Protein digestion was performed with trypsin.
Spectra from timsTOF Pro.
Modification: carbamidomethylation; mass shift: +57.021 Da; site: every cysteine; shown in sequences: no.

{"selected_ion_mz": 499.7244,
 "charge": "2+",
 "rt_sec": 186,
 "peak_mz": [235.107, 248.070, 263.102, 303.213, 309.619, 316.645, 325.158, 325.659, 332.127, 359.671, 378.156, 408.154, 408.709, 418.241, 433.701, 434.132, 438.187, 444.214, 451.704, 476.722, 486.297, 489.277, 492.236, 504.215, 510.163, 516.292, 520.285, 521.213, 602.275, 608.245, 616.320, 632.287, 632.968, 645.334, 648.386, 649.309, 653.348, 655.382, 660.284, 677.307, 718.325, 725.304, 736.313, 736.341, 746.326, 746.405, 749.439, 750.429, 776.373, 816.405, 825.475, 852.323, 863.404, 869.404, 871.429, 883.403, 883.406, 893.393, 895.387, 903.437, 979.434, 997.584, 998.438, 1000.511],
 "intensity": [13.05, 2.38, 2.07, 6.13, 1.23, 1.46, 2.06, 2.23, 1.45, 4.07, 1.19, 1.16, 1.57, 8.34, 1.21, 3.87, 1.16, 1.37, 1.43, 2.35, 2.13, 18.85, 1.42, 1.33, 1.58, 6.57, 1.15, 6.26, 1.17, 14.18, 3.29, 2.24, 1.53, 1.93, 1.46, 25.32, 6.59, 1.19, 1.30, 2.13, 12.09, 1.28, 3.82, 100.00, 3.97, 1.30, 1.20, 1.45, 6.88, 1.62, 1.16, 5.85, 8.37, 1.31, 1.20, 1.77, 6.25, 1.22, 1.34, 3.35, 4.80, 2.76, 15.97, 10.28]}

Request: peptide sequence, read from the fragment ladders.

Precursor m/z 499.7244, charge 2+, neutral mass 997.434 Da.

Here is the y series, read from the C-terminus and starting from water plus a proton (19.018):
y2 303.213: +284.195 = tentatively K + R, order unknown
y3 418.241: +115.028 = D
y4 489.277: +71.036 = A
y5 649.309: +160.032 = C(+57.02)
y6 736.341: +87.032 = S
y7 883.406: +147.065 = F
Subtract the last y ion from the whole peptide (MH+): 115.04 = D

b fragments, read from the N-terminus, starting with one proton (1.007):
b2 263.102: +262.095 = tentatively D + F, or M + M, order unknown
b4 510.163: +247.061 = tentatively C(+57.02) + S, order unknown
b(n) 852.323: +342.160 = a gap of unknown composition
Taking water and the last b ion from MH+ leaves 128.11 = K

From b 852.323, y 303.213 and the neutral mass: 156.09 = R

Sequence matched: DFSCADRK (theoretical mass 997.429 Da).

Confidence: very strong, 99%
Assignments: a(2) at 235.11 | SC internal at 248.07 | b(2) at 263.10 | y(2) at 303.21 | y(5)-NH3++ at 316.65 | y(5)++ at 325.16 | b(3)-H2O at 332.13 | y(6)-H2O++ at 359.67 | y(3) at 418.24 | SCAD internal at 434.13 | y(4) at 489.28 | b(4) at 510.16 | y(5)-NH3 at 632.29 | y(5) at 649.31 | y(6)-H2O at 718.33 | y(6) at 736.34 | b(7) at 852.32 | y(7) at 883.41 | precursor at 998.44